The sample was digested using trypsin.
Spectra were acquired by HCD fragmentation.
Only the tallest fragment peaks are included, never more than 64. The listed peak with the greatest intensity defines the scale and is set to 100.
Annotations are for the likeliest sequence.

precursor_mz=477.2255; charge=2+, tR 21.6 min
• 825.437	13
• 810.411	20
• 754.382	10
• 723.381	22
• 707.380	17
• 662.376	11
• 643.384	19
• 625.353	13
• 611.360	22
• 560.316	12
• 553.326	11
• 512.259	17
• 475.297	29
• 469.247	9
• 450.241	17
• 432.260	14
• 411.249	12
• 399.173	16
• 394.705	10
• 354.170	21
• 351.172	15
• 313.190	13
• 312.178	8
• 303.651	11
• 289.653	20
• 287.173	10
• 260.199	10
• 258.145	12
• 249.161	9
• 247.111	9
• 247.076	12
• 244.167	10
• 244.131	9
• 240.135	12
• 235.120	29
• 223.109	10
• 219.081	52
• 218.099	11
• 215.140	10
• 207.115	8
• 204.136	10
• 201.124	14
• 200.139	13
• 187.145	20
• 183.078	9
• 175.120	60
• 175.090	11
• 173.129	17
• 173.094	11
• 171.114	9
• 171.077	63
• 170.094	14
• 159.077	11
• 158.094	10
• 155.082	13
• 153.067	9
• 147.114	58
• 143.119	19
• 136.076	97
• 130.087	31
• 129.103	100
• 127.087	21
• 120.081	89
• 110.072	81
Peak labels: 147.114 y1 +K, 204.136 y2 +G, 351.172 y3 +M(+15.99), 450.241 y4 +V, 707.380 y7 +GTV, 247.076 b2 +DM, 129.103 y1-H2O, 130.087 y1-NH3, 287.173 y3-CH4SO, 643.384 y7-CH4SO, 219.081 a2
Best candidate: DMGTVVM(+15.99)GK, probability 99%
Bond coverage: 5 of 8
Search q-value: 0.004
Observed mass: 952.436 Da
Order not shown by the fragments: D1-M2, G3-V5